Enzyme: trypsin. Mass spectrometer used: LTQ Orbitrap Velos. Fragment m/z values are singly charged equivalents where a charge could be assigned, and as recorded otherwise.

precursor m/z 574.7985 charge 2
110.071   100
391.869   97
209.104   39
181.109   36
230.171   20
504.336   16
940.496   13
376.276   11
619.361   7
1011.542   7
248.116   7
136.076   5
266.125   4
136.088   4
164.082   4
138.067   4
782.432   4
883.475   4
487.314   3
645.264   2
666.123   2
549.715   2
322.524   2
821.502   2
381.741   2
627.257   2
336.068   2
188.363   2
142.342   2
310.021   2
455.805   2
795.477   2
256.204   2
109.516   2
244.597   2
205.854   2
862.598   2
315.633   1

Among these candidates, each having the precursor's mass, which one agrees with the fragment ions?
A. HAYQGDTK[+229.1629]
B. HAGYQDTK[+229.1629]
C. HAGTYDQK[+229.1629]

Answer C: HAGTYDQK[+229.1629].

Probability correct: 0.99
Peak assignments:
- y1, 376.28
- y2, 504.34
- y3, 619.36
- y4, 782.43
- y5, 883.48
- y6, 940.50
- y7, 1011.54
- b2, 209.10
- b3, 266.13
- b6, 645.26
- y2-NH3, 487.31
- b3-H2O, 248.12
- b6-H2O, 627.26
- a2, 181.11
- imm(H), 110.07
- imm(Y), 136.08
- tag ion, 230.17